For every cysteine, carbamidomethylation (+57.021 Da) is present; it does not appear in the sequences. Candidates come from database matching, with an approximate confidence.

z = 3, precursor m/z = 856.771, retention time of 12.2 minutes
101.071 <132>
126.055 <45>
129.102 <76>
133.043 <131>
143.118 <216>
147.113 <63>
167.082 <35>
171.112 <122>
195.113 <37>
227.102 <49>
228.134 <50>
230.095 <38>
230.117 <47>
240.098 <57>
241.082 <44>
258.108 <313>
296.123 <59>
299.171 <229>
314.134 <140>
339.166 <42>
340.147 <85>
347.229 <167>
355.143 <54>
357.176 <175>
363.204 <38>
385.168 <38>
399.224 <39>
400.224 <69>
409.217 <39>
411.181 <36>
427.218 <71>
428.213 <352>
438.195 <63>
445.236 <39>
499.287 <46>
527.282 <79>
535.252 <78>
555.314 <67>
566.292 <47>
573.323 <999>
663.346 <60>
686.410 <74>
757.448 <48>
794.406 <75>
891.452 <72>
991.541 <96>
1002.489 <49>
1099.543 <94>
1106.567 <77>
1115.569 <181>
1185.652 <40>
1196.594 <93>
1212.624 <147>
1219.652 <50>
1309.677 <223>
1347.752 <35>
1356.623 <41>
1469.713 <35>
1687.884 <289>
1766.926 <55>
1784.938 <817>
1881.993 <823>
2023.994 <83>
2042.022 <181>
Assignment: AVQEVCPPPAGDKLDSFAIPESLK
Probability: 99%
Chemical formula: C114H182N28O37S; Calculated monoisotopic mass: 2567.2941 Da; Backbone bonds with an ion: 16 of 23; Observed mass: 2567.291 Da; Order not fixed by the main ion series: A1-V2, P9-D12, S16-F17, P20-E21, S22-L23
What each peak is: [(573.323, "y5"), (1881.993, "y18"), (1784.938, "y17"), (428.213, "b4"), (258.108, "int. QE"), (1687.884, "y16"), (299.171, "b3"), (143.118, "a2"), (2042.022, "y19"), (357.176, "int. VQE"), (347.229, "y3"), (314.134, "int. PES"), (101.071, "imm Q"), (133.043, "imm C(cam)"), (171.112, "b2"), (991.541, "y9"), (527.282, "b5"), (535.252, "int. PPPAGD"), (1106.567, "y10"), (129.102, "y1-H2O"), (686.410, "y6"), (427.218, "int. IPES"), (555.314, "y5-H2O"), (147.113, "y1"), (438.195, "int. PPAGD"), (296.123, "int. PES-H2O"), (240.098, "int. QE-H2O"), (1766.926, "y17-H2O"), (355.143, "int. CPP"), (228.134, "int. VQ"), (1219.652, "y11"), (227.102, "int. PE"), (757.448, "y7"), (566.292, "int. PPAGDK"), (499.287, "a5"), (339.166, "int. VQE-H2O"), (363.204, "int. PPPA"), (195.113, "int. PP"), (1347.752, "y12")]

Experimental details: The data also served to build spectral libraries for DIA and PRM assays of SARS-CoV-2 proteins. The protease used was trypsin. Instrument | Orbitrap Fusion Lumos.